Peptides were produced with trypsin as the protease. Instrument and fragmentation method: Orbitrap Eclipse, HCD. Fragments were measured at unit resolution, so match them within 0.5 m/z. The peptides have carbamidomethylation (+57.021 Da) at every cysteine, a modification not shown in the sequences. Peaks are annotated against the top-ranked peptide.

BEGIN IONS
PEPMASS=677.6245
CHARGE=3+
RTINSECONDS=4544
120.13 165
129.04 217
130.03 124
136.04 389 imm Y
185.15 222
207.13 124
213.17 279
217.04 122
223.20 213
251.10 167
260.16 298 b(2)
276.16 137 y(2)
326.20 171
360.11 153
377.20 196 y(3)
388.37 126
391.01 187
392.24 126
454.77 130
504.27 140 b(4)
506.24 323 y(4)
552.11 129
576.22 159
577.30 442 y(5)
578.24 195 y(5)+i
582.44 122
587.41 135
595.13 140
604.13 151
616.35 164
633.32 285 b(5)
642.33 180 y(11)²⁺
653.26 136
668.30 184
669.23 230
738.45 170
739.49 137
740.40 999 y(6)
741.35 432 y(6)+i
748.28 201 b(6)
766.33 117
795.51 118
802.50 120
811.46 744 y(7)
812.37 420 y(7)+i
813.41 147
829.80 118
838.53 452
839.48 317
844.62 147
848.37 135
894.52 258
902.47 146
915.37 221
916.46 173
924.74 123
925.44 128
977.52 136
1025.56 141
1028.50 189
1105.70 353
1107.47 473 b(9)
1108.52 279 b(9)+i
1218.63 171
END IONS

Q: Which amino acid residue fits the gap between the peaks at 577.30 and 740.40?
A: Taking the difference yields 163.10, in agreement with tyrosine (Y), residue mass 163.06.

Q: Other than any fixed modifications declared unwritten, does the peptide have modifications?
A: None.

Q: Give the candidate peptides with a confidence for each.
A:
1) MQMLEDEDDLAYAETEK, probability 99%

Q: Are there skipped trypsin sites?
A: None present.

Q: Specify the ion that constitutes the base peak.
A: m/z 740.40 corresponds to y(6), i.e. the last 6 residues (YAETEK), charge 1+.

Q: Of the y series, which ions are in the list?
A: y2, y3, y4, y5, y6, y7 and y11.